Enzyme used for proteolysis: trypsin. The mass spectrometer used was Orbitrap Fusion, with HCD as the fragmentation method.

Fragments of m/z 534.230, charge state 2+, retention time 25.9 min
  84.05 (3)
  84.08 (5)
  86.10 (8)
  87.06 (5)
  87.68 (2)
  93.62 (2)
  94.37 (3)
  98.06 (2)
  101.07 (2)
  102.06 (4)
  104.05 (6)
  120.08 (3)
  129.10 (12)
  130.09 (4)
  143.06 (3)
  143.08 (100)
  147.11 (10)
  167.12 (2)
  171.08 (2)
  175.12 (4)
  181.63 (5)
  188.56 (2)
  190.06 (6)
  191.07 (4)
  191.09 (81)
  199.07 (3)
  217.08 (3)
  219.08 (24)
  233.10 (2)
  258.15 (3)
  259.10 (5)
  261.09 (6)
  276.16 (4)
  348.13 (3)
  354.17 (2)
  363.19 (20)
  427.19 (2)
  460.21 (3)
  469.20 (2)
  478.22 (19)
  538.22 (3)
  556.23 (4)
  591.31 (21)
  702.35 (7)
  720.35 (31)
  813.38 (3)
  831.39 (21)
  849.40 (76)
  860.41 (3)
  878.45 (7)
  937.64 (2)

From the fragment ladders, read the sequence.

Given a precursor m/z of 534.230 and a charge of 2+, the neutral mass equals 1066.445 Da.

The y ions, taken from the C-terminus, build up from water plus a proton (19.018):
y1 147.11: +128.09 = K
y2 276.16: +129.05 = E
y3 363.19: +87.03 = S
y4 478.22: +115.03 = D
y5 591.31: +113.09 = L/I
y6 720.35: +129.04 = E
y7 849.40: +129.05 = E
Subtracting the last y ion from MH+: 218.05 = possibly A + M(+15.99), or C + D, or M + S

Stepping through the b ions from the N-terminus, beginning from a proton (1.007):
b2 219.08: +218.07 = possibly A + M(+15.99), or M + S
b3 348.13: +129.05 = E

Combined: [gap 218.07]EELDSEK. These steps give only the mass of each gap. Leu and Ile weigh the same, so both are written L.

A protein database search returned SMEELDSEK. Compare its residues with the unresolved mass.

218.07 = SM (calculated 218.073)
The whole peptide comes to 1066.449 Da, against 1066.445 measured.

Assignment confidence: very strong
Fragment annotation:
imm. E-H2O 84.05
imm. K-NH3 84.08
imm. L/I 86.10
imm. E 102.06
imm. M 104.05
y1-H2O 129.10
y1-NH3 130.09
y1 147.11
a2 191.09
SE-H2O internal 199.07
SE internal 217.08
b2 219.08
ME-CO internal 233.10
y2-H2O 258.15
EE internal 259.10
ME internal 261.09
y2 276.16
b3 348.13
y3 363.19
y4 478.22
y5 591.31
y6-H2O 702.35
y6 720.35
y7-H2O 831.39
y7 849.40